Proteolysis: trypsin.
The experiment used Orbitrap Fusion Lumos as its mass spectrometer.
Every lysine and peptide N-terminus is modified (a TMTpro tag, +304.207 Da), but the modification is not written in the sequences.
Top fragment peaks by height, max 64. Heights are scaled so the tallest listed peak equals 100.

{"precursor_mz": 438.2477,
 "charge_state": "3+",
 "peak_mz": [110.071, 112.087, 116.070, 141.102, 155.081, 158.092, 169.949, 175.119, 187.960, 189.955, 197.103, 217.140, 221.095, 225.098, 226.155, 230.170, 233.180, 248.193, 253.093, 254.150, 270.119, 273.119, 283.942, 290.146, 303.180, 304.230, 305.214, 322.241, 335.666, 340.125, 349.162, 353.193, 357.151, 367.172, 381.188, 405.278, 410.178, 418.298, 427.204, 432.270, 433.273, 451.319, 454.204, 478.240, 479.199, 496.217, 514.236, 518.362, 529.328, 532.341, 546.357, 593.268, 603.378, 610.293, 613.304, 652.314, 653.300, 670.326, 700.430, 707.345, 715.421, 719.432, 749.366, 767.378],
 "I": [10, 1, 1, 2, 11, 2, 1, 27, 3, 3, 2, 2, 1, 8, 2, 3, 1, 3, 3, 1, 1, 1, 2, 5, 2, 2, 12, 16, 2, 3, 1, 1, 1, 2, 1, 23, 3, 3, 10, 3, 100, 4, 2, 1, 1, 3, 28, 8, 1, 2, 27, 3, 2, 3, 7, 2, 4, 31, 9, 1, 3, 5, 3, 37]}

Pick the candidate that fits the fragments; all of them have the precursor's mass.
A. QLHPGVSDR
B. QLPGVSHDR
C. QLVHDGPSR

B, that is, QLPGVSHDR. Matched b and y ions stand at 5 for A, 11 for B and 4 for C.

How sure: 99%
Annotation: imm H (110.07); imm R-NH3 (112.09); PG internal (155.08); y1-NH3 (158.09); y1 (175.12); SH-CO internal (197.10); SH internal (225.10); HD internal (253.09); PGV internal (254.15); y2-NH3 (273.12); y2 (290.15); cleaved tag (305.21); y6^2 (335.67); SHD internal (340.13); GVSH internal (381.19); a1 (405.28); y3-NH3 (410.18); y3 (427.20); b1 (433.27); PGVSH internal (478.24); y4 (514.24); a2 (518.36); b2-NH3 (529.33); b2 (546.36); PGVSHD internal (593.27); y5 (613.30); y6-H2O (652.31); y6-NH3 (653.30); y6 (670.33); b4 (700.43); y7-H2O (749.37); y7 (767.38)